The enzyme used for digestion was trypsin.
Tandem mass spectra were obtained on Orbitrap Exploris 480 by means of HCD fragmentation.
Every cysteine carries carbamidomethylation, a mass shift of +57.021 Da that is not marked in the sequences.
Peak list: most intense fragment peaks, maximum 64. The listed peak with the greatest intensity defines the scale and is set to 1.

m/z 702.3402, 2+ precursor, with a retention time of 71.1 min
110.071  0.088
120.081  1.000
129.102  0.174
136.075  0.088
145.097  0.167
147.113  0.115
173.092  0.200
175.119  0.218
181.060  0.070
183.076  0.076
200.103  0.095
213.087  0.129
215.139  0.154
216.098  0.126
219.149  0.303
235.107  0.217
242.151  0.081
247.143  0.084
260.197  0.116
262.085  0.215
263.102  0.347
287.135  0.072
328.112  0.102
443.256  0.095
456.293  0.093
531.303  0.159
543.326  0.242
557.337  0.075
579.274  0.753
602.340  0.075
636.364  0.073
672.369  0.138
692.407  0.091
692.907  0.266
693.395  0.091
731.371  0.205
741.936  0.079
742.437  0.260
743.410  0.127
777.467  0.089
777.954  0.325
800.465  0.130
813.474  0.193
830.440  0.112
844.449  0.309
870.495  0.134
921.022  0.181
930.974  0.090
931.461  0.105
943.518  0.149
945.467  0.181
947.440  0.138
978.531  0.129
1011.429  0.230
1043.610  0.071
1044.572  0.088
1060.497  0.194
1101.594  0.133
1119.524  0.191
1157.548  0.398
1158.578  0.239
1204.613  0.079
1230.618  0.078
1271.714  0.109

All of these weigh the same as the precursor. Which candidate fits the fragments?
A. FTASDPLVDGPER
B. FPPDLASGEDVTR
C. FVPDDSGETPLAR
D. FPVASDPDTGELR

(C)
In terms of matched b and y ions, the counts are 1 for A, 1 for B, 10 for C and 2 for D.

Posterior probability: 99%
Peak annotations: 175.119 y(1) | 456.293 y(4) | 557.337 y(5) | 743.410 y(7) | 830.440 y(8) | 945.467 y(9) | 1060.497 y(10) | 1157.548 y(11) | 579.274 y(11)^2 | 247.143 b(2) | 219.149 a(2) | 328.112 PDD internal | 120.081 imm. F